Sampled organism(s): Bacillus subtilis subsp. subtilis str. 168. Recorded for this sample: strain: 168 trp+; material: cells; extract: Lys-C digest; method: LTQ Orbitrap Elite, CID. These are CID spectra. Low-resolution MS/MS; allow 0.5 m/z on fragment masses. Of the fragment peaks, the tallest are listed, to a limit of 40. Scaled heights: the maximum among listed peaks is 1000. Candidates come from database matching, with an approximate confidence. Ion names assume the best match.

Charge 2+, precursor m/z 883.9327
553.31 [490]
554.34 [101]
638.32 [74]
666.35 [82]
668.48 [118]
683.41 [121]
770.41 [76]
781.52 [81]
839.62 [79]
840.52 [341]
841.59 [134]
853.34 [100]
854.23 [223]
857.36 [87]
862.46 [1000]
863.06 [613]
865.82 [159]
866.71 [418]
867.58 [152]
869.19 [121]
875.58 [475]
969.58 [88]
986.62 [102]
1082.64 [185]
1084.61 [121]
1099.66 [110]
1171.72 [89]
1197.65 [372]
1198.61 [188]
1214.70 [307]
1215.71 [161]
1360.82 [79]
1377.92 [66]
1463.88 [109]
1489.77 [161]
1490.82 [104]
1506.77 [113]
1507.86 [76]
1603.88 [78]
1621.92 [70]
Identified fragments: y4 at 553.31 | y5 at 668.48 | y6 at 781.52 | y9 at 1084.61 | y10 at 1197.65 | b6 at 683.41 | b7 at 770.41 | b9 at 986.62 | b10 at 1099.66 | b11 at 1214.70 | b12 at 1377.92 | b13 at 1506.77 | b6-17 at 666.35 | b8-18 at 839.62 | b8-17 at 840.52 | b9-17 at 969.58 | b10-17 at 1082.64 | b12-17 at 1360.82 | b13-17 at 1489.77 | b14-17 at 1603.88 | y4 isotope at 554.34 | b8-17 isotope at 841.59 | y10 isotope at 1198.61 | b11 isotope at 1215.71 | b13-17 isotope at 1490.82 | b13 isotope at 1507.86
Best match: (+43.01)-LREAGISSEIDYENK, 0.70
Neutral mass: 1765.851 Da